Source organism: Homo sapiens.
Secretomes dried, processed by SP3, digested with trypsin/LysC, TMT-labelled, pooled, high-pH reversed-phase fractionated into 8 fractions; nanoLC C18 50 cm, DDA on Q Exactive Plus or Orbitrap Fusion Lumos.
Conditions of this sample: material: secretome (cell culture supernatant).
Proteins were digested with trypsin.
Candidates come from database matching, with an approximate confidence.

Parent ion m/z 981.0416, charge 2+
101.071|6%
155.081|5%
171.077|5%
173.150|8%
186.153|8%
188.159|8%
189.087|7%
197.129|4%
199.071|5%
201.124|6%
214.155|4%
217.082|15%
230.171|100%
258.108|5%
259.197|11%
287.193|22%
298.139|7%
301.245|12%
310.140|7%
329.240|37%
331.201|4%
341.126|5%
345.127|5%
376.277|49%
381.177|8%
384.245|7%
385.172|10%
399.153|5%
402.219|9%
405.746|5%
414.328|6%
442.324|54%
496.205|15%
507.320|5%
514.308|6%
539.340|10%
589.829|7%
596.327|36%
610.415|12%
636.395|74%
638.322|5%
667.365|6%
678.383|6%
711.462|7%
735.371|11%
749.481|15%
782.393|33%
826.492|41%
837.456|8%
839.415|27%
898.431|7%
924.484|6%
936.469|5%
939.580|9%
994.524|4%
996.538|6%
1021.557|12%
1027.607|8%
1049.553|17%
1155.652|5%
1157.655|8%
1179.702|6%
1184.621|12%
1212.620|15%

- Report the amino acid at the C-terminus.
  It is lysine (K).

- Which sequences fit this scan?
  [+229.1629]-GPPDADGPLYLPYK[+229.1629] (99%)

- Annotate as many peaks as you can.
  230.171 whole tag; 259.197 a1; 287.193 b1; 310.140 internal PPD; 376.277 y1; 381.177 internal PPDA; 384.245 b2; 399.153 internal PDAD; 496.205 internal PPDAD; 539.340 y2; 596.327 b4; 636.395 y3; 667.365 b5; 749.481 y4; 782.393 b6; 839.415 b7; 936.469 b8; 1021.557 a9; 1049.553 b9; 1179.702 y8; 1184.621 a10; 1212.620 b10

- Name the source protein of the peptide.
  Ribosome-binding protein 1 (RRBP1, Q9P2E9), residues 638 to 651.

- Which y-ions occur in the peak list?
  y1, y2, y3, y4 and y8.